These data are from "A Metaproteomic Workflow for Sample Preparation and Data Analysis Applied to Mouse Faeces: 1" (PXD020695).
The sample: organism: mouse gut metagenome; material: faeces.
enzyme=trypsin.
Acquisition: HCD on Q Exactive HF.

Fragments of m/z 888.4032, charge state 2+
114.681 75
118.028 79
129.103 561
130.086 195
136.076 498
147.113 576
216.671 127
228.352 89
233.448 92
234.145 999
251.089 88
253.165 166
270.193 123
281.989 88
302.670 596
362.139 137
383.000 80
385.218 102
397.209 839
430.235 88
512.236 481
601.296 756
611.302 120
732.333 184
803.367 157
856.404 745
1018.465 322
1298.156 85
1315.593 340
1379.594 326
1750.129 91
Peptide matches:
1. IRDTDMASEM(ox)VNYSK: high
PTMs: oxidation on M10 | Chemical formula: C72H118N20O28S2 | Calculated mass: 1774.7866 Da | Matched intensity: 71% | Order not fixed by the main ion series: I1-R2, T4-D5, S8-N12
Assignments:
| m/z | ion |
|---|---|
| 234.15 | y2 |
| 397.21 | y3 |
| 601.30 | b5 |
| 856.40 | p-CH4SO++ |
| 147.11 | y1 |
| 129.10 | y1-H2O |
| 136.08 | imm. Y |
| 1315.59 | b12-CH4SO |
| 1379.59 | b12 |
| 130.09 | y1-NH3 |
| 732.33 | b6 |
| 253.17 | b2-NH3 |
| 803.37 | b7 |
| 270.19 | b2 |
| 385.22 | b3 |